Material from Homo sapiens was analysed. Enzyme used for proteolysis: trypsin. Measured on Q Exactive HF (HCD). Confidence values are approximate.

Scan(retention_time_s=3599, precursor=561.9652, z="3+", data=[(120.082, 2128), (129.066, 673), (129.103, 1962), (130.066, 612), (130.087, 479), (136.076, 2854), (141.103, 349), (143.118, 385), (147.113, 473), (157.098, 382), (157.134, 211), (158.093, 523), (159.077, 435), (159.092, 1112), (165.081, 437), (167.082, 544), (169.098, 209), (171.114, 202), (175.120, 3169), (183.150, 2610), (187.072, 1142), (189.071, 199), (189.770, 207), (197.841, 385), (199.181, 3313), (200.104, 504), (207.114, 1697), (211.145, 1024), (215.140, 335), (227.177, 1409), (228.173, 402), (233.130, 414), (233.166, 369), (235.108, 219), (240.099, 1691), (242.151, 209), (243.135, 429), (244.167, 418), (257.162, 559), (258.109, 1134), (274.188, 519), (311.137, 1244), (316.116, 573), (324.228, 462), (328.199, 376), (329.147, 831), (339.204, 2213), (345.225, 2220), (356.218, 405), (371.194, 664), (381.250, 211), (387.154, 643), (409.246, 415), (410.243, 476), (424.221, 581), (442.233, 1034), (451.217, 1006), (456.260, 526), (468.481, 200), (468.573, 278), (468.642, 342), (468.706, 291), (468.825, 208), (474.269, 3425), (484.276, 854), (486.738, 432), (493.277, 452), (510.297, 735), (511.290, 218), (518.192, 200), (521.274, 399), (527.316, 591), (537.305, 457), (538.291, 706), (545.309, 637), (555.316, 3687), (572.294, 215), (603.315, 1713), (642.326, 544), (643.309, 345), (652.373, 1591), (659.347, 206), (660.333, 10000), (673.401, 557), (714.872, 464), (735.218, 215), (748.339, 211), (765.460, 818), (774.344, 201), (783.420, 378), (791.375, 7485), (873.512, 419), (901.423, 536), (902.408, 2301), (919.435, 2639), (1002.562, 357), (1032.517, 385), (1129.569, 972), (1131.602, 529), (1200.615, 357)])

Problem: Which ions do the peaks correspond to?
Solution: 660.333 -> y6, 791.375 -> y7, 555.316 -> b5, 474.269 -> y4, 199.181 -> a2, 175.120 -> y1, 919.435 -> y8, 183.150 -> internal PI-28, 902.408 -> y8-17, 345.225 -> y3, 339.204 -> internal PIQ, 603.315 -> y5, 240.099 -> internal EQ-18, 652.373 -> b6, 227.177 -> b2, 311.137 -> internal EQA-18, 187.072 -> internal GE, 258.109 -> internal EQ, 442.233 -> internal IEQA, 211.145 -> internal PI, 451.217 -> y8-18^2+, 1129.569 -> y10, 484.276 -> b4, 329.147 -> internal EQA, 765.460 -> b7, 538.291 -> b5-17, 371.194 -> internal IEQ, 387.154 -> internal GEEA, 316.116 -> internal GEE, 257.162 -> y2-17, 642.326 -> y6-18, 901.423 -> y8-18, 456.260 -> y4-18, 158.093 -> y1-17, 274.188 -> y2, 200.104 -> internal QA, 410.243 -> internal QAPI, 537.305 -> b5-18, 159.077 -> internal GE-28, 243.135 -> internal IE, 356.218 -> b3, 143.118 -> internal AV-28, 1032.517 -> y9, 328.199 -> y3-17, 1200.615 -> y11, 141.103 -> internal AP-28, 643.309 -> y6-17, 215.140 -> internal IE-28, 169.098 -> internal AP, 242.151 -> internal IQ, 171.114 -> internal AV, 774.344 -> y7-17, 189.071 -> internal MG

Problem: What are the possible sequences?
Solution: LIEQAPIQMGEEAVR
Confidence: 0.99

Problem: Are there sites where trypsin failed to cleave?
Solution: It has none.